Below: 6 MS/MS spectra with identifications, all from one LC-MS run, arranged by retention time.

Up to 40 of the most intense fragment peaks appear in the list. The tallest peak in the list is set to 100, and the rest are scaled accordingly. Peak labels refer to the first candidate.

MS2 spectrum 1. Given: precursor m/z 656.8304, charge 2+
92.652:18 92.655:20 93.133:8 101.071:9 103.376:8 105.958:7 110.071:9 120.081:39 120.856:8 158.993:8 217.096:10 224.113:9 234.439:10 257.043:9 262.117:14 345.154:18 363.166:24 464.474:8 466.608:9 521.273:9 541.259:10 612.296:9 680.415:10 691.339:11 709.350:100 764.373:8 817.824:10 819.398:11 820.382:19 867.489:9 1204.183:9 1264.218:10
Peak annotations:
ion	m/z
Q immonium	101.071
F immonium	120.081
b2	262.117
b3-H2O	345.154
b3	363.166
y5	541.259
y6	612.296
y7-H2O	691.339
y7	709.350
y8-H2O	819.398
y8-NH3	820.382
Call: FNTLQPAGYSSK
How sure: fairly high
Modifications: none
Intensity explained: 56%
Protein match: Plakophilin 3a (PKP3, A0A671U3G5)
Position in protein: 84-95
Species: Sparus aurata

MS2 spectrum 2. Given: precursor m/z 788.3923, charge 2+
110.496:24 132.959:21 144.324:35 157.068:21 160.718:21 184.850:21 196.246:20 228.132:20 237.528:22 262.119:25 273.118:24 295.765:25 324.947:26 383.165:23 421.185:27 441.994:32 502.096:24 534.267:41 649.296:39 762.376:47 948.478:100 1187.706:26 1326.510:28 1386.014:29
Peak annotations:
ion	m/z
QV internal	228.132
b4	273.118
b5-H2O	383.165
y4	421.185
y5	534.267
y6	649.296
y7	762.376
y9	948.478
Call: GAGSQQVSVLDLGC[Carbamidomethyl]GK
How sure: fairly high
Modifications: carbamidomethylation on C14
Intensity explained: 44%
Protein match: mRNA cap guanine-N(7) methyltransferase (RNMT, A0A671UHD5)
Position in protein: 95-110
Species: Sparus aurata

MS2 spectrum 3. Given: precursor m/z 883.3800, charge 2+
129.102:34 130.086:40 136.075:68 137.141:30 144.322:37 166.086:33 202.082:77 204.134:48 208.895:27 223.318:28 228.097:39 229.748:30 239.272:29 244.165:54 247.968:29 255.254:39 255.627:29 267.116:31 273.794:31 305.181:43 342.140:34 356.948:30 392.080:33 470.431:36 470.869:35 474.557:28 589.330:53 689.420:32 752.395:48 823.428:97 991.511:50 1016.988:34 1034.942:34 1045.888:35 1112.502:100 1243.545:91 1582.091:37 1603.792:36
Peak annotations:
ion	m/z
y1-H2O	129.102
y1-NH3	130.086
Y immonium	136.075
b2	202.082
y2	204.134
y3	305.181
b4-H2O	342.140
y6	589.330
y7	752.395
y8	823.428
y10	1112.502
y11	1243.545
Call: NSGTYMC[Carbamidomethyl]EAYNAVTGK
How sure: high
Modifications: carbamidomethylation on C7
Intensity explained: 45%

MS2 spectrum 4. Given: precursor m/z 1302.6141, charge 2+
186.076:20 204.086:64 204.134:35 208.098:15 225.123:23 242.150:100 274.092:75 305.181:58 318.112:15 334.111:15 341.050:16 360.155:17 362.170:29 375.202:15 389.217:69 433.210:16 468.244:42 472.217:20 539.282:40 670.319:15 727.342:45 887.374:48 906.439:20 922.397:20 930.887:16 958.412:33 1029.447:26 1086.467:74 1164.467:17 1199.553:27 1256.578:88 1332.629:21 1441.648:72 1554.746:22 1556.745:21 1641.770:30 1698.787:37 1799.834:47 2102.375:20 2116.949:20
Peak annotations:
ion	m/z
y2	204.134
b2-NH3	225.123
b2	242.150
y3	305.181
DMA internal	318.112
FVD internal	362.170
QFV internal	375.202
b3	389.217
y4	468.244
y5	539.282
y6	670.319
y7	727.342
y8	887.374
b8	906.439
y9	958.412
y10	1029.447
y11	1086.467
y12	1199.553
y13	1256.578
y15	1441.648
y16	1554.746
y17	1641.770
y18	1698.787
y19	1799.834
y22	2116.949
Call: LQFVDMATGSLGQGLGAAC[Carbamidomethyl]GMAYTGK
How sure: high
Modifications: carbamidomethylation on C19
Intensity explained: 73%
Protein match: Transketolase (TKTL2, A0A671USA3)
Position in protein: 120-145
Species: Sparus aurata

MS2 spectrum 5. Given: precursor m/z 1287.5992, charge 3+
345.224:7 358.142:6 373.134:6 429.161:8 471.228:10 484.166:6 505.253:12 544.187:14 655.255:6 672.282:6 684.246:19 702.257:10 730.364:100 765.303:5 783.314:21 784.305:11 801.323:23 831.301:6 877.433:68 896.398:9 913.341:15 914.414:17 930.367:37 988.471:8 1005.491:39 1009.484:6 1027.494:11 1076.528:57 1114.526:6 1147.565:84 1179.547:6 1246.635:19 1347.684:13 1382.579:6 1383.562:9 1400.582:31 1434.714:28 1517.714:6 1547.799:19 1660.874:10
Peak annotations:
ion	m/z
y3	345.224
EPM internal	358.142
EEN internal	373.134
PSED internal	429.161
PMEI internal	471.228
y4	505.253
PSEDD internal	544.187
b6-NH3	655.255
b6	672.282
y7	730.364
b7-H2O	783.314
b7	801.323
y8	877.433
b8-NH3	913.341
b8	930.367
y9-NH3	988.471
y9	1005.491
y10	1076.528
y11	1147.565
y12	1246.635
y13	1347.684
b12-H2O	1382.579
b12-NH3	1383.562
b12	1400.582
y14	1434.714
y15	1547.799
y16	1660.874
Call: VAEEENEEPMEIPSEDDGTVLLSTVAAQFPGAC[Carbamidomethyl]GLR
How sure: fairly high
Modifications: carbamidomethylation on C33
Intensity explained: 85%
Protein match: TAR DNA-binding protein 43 (TARDBP, A0A671WC67)
Position in protein: 8-43
Species: Sparus aurata

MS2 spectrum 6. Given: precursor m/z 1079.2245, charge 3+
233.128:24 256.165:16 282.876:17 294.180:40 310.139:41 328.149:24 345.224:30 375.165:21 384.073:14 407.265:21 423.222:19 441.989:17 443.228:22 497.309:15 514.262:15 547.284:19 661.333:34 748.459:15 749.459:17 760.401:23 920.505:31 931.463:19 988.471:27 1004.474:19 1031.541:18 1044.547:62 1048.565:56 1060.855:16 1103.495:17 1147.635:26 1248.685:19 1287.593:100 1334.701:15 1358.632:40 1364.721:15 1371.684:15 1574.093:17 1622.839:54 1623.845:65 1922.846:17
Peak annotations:
ion	m/z
y2	294.180
PTE-H2O internal	310.139
PTE internal	328.149
PYN internal	375.165
y3	407.265
b4-H2O	423.222
PPFT internal	443.228
PPFTA internal	514.262
PPFTAF internal	661.333
y6	748.459
y8	920.505
y9-NH3	1031.541
y9	1048.565
y10	1147.635
y11	1248.685
y14	1622.839
y14 isotope	1623.845
Call: ELPTEPPFTAFVGNLPYNTVQGDIDIIFK
How sure: fairly high
Modifications: none
Intensity explained: 48%
Protein match: Eukaryotic translation initiation factor 4H (EIF4H, A0A671TVN6)
Position in protein: 38-66
Species: Sparus aurata

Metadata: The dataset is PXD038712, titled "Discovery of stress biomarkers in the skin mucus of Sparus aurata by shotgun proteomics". The sample was sourced from Sparus aurata. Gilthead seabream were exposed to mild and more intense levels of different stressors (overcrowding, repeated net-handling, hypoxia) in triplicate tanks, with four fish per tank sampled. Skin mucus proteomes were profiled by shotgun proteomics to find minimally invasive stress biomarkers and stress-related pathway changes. Sample details: material: skin mucus; treatment: hypoxia. Cleaved with trypsin. The mass spectrometer used for acquisition was Q Exactive.